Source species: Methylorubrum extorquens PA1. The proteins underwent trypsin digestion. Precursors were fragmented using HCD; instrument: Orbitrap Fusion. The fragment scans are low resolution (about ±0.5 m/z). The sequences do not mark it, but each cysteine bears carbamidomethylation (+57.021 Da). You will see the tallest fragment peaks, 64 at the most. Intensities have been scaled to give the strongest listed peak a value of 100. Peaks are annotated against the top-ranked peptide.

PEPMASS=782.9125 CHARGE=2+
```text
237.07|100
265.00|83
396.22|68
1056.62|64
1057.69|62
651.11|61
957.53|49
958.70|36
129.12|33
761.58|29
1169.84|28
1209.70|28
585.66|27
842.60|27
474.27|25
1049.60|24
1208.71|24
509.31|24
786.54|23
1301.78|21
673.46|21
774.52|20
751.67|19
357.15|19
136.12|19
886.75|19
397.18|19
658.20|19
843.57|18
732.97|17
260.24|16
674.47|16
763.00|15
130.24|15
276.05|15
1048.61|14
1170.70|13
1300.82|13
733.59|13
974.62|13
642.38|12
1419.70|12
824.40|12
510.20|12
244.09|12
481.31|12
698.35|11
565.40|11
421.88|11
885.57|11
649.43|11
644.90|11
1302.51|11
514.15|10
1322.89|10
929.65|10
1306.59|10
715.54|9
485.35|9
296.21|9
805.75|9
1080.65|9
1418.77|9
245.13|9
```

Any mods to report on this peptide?
No.

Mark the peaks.
129.12 = y1-H2O, 136.12 = imm Y, 237.07 = a2, 260.24 = y2, 265.00 = b2, 396.22 = b3, 397.18 = b3 iso1, 421.88 = y8^2, 481.31 = a4, 485.35 = y5, 509.31 = b4, 585.66 = y11^2, 651.11 = y12^2, 842.60 = y8, 843.57 = y8 iso1, 957.53 = y9, 958.70 = y9 iso1, 1056.62 = y10, 1080.65 = b9, 1169.84 = y11, 1170.70 = y11 iso1, 1300.82 = y12, 1418.77 = b13

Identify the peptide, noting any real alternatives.
#1 TYMLVDNSRGPALK, almost certain, 99%

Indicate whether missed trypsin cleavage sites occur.
Yes; the enzyme missed 1, after R9.